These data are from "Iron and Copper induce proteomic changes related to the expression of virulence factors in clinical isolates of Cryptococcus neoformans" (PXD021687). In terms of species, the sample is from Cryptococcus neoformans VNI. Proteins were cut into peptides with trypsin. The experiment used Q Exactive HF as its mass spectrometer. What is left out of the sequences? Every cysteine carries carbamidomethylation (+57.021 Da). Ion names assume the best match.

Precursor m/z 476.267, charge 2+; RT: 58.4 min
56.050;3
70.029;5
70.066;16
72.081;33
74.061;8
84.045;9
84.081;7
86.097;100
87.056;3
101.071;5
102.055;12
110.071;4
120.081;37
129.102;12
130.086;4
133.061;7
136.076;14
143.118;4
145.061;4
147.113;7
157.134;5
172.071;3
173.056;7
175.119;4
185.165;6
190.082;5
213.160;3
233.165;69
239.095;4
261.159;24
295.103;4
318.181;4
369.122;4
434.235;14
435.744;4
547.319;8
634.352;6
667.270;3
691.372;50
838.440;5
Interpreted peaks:
ion	m/z
y1 +R	175.119
y4 +SAT	434.235
y5 +L	547.319
y6 +S	634.352
y7 +G	691.372
y8 +F	838.440
b2 +LF	261.159
b3 +G	318.181
a2	233.165
internal GS	145.061
immonium T	74.061
immonium L/I	86.097
immonium F	120.081
Possible peptides: {"LFGSLSATR": "99%"}
Mods: none | Formula: C42H70N12O13 | Calculated mass: 950.5185 Da | Bonds covered: 6 of 8 | Protein match: 4-aminobutyrate aminotransferase (CNAG_02366, J9VMK2) | Protein positions: 218-226 | Taxon: Cryptococcus neoformans | Residues whose order the peaks leave open: S6-T8